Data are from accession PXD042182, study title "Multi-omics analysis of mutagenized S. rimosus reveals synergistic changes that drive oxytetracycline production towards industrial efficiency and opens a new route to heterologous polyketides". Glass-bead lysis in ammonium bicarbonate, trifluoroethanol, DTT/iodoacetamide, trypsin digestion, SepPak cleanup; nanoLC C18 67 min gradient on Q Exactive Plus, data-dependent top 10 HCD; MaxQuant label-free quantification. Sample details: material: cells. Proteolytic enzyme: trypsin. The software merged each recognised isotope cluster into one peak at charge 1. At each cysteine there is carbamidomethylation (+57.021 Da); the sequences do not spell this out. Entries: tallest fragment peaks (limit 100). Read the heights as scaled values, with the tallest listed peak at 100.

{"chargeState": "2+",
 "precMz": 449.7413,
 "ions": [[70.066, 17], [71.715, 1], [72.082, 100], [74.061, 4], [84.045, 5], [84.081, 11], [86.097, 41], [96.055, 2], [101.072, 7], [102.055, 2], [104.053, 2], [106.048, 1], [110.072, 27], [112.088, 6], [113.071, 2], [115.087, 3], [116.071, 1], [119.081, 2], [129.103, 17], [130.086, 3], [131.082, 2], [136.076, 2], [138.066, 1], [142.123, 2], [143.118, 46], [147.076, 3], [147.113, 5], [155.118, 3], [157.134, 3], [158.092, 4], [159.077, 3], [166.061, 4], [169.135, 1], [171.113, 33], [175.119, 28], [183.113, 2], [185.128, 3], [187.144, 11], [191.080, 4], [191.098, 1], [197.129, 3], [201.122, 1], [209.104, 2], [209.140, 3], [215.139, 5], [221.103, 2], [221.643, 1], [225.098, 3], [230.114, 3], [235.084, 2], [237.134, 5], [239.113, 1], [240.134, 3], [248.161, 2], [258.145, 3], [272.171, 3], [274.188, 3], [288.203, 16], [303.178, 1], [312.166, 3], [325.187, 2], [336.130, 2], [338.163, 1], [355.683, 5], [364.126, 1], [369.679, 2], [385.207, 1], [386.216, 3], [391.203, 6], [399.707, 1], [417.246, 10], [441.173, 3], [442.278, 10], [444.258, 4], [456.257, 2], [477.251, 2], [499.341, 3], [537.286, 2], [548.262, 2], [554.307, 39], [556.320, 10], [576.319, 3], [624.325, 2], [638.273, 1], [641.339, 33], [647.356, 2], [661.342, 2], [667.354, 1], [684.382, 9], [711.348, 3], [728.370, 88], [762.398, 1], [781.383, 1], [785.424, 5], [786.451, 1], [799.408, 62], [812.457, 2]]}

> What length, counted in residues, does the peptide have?
Number of residues: 8.

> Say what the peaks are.
y1 at 175.119 | y2 at 288.203 | y3 at 417.246 | y4 at 554.307 | y5 at 641.339 | y6 at 728.370 | y7 at 799.408 | b2 at 171.113 | b3 at 258.145 | y1-NH3 at 158.092 | y5-H2O²⁺ at 312.166 | y6-NH3 at 711.348 | y6-H2O²⁺ at 355.683 | y7-H2O²⁺ at 391.203 | b3-H2O at 240.134 | a2 at 143.118 | internal AS-CO at 131.082 | internal AS at 159.077 | internal SH at 225.098 | internal SSHE at 441.173 | imm(V) at 72.082 | imm(E-H2O) at 84.045 | imm(L/I) at 86.097 | imm(E) at 102.055 | imm(H) at 110.072 | imm(R-NH3) at 112.088

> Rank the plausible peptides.
  VASSHELR | 99%